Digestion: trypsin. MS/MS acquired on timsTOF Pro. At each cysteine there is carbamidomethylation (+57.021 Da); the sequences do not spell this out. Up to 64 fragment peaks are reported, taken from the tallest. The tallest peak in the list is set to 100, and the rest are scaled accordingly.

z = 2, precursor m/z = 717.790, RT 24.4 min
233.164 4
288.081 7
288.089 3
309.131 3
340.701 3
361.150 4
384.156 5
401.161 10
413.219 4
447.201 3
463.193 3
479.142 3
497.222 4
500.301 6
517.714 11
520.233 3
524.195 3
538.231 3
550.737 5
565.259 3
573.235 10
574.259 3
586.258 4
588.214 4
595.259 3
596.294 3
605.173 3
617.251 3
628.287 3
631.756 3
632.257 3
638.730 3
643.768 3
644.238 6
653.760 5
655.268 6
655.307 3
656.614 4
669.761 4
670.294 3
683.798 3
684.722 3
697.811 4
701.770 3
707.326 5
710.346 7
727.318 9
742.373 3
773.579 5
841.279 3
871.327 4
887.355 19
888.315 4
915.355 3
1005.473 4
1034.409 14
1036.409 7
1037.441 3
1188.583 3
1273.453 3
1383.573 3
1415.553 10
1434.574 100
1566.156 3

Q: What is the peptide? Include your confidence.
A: GDDIFCGPCHEK, 99%

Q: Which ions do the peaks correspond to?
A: b3 (288.081) | b4 (401.161) | y3 (413.219) | y8++ (517.714) | y9-H2O++ (565.259) | y4 (573.235) | y9++ (574.259) | y5 (670.294) | y6 (727.318) | y7 (887.355) | y8 (1034.409) | parent (1434.574)